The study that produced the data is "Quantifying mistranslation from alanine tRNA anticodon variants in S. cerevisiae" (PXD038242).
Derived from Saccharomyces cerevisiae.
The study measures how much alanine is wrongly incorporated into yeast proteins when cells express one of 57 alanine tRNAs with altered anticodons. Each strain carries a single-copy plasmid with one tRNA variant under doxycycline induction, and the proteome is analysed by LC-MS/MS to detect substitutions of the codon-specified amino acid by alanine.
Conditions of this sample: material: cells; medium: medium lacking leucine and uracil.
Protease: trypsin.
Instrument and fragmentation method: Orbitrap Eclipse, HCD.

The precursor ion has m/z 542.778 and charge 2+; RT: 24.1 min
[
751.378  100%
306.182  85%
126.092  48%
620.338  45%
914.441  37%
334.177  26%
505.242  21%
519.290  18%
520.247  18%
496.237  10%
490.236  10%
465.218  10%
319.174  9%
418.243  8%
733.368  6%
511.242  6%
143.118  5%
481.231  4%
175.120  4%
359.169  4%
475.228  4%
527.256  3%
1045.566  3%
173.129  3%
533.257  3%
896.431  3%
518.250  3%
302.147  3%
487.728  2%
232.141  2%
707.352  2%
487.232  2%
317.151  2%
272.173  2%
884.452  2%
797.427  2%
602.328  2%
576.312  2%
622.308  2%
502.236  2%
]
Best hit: K[+42.0106]YMTTVSGR - secure
Calculated monoisotopic mass: 1083.5383 Da | Bonds covered: 8 of 8 | Protein: Large ribosomal subunit protein uL16 (RPL10, P41805) | Residues: 74-82 | Protein's organism: Saccharomyces cerevisiae | Precursor neutral mass: 1083.541 Da
Annotation: 175.120: y1, 232.141: y2, 319.174: y3, 418.243: y4, 519.290: y5, 620.338: y6, 751.378: y7, 914.441: y8, 334.177: b2, 465.218: b3, 302.147: y3-NH3, 602.328: y6-H2O, 733.368: y7-H2O, 896.431: y8-H2O, 317.151: b2-NH3, 143.118: a1, 306.182: a2, 126.092: immonium K(ac)-NH3